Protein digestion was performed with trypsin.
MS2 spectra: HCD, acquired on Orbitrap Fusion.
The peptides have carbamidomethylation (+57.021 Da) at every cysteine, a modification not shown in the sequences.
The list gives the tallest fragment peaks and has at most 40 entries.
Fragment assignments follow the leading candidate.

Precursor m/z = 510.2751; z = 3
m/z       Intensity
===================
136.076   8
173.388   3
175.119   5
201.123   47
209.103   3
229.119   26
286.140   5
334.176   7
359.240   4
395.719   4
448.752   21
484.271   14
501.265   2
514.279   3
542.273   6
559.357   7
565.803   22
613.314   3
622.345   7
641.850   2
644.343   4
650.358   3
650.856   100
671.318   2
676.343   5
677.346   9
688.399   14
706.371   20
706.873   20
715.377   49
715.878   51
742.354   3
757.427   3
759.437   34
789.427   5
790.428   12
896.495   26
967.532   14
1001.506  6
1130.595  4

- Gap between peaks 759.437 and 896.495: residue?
  Subtraction gives 137.058, which matches the residue mass of histidine (H) (137.059).

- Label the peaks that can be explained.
  175.119 (y(1)) | 359.240 (y(3)) | 559.357 (y(5)) | 688.399 (y(6)) | 759.437 (y(7)) | 896.495 (y(8)) | 448.752 (y(8)^2) | 967.532 (y(9)) | 484.271 (y(9)^2) | 1130.595 (y(10)) | 565.803 (y(10)^2) | 622.345 (y(11)^2) | 650.856 (y(12)^2) | 715.377 (y(13)^2) | 229.119 (b(2)) | 286.140 (b(3)) | 641.850 (y(12)-18^2) | 706.371 (y(13)-18^2) | 201.123 (a(2)) | 209.103 (int. AH) | 334.176 (int. GLY) | 136.076 (Y immonium) | 706.873 (y(13)-18^2+i) | 715.878 (y(13)^2+i)

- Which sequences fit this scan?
  VEGLYAHAESIAIR
Estimated probability: 0.99

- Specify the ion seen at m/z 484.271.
  m/z 484.271: y(9)^2, the last 9 residues (AHAESIAIR), charge 2+.